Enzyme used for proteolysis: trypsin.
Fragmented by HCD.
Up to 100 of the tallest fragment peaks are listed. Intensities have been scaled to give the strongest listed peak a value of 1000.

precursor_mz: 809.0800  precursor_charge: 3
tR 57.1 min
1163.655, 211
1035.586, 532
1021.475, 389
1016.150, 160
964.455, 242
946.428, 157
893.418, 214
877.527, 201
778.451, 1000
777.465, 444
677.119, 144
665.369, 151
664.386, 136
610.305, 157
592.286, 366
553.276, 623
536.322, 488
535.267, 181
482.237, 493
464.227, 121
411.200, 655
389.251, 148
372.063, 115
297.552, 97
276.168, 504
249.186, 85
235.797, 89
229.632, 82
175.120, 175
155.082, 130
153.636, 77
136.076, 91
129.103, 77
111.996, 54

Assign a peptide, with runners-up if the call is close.
1. AGGPGAAAGPGEAGPGSGAGTVLQ[Deamidated]FLTR (near certain, 99%)

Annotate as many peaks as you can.
155.082 = GP internal, 175.120 = y1, 276.168 = y2, 389.251 = y3, 411.200 = b6, 464.227 = b7-H2O, 482.237 = b7, 535.267 = b8-H2O, 536.322 = y4, 553.276 = b8, 592.286 = b9-H2O, 610.305 = b9, 665.369 = y5, 778.451 = y6, 877.527 = y7, 893.418 = b12, 946.428 = b13-H2O, 964.455 = b13, 1021.475 = b14, 1035.586 = y9, 1163.655 = y11

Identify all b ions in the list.
b6, b7, b8, b9, b12, b13 and b14.

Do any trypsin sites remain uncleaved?
None present.

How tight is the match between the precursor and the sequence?
The error is +6.1 ppm, given a calculated m/z of 809.0751.

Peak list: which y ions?
y1, y2, y3, y4, y5, y6, y7, y9 and y11.